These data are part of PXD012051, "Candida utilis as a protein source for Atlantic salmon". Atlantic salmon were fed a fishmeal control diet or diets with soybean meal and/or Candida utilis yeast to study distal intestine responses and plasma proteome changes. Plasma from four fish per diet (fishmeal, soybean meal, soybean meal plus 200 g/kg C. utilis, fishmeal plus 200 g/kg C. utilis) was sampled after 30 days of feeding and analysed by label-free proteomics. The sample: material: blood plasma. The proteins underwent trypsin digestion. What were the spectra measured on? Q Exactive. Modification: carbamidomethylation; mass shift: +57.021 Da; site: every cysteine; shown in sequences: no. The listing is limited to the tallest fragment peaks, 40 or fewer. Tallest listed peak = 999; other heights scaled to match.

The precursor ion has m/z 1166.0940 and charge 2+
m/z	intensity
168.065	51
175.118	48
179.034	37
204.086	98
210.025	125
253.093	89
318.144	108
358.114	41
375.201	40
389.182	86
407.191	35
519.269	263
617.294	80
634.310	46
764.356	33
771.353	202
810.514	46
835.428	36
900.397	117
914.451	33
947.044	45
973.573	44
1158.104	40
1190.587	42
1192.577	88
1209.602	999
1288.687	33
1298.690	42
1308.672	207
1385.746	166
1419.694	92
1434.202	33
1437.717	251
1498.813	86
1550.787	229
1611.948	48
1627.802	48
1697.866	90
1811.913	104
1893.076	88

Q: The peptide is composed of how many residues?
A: It contains 20 residues.

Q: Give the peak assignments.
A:
  175.12 y1 +R
  519.27 y4 +LCA
  771.35 y6 +HD
  900.40 y7 +E
  1209.60 y10 +PLV
  1308.67 y11 +V
  1437.72 y12 +E
  1550.79 y13 +I
  1811.91 y15 +NF
  407.19 b4
  634.31 b6 +LN
  1697.87 b15
  1192.58 y10-NH3
  1419.69 y12-H2O
  318.14 b3-H2O
  389.18 b4-H2O
  617.29 b6-NH3
  764.36 b7-NH3
  253.09 int. HD
  375.20 int. LNF

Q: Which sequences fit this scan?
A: FTSALNFIEVPLVEHDLCAR (0.99)

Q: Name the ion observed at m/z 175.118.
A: At m/z 175.118: y1, corresponding to the last residue (R), charge 1+.

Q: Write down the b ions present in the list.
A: b4, b6 and b15.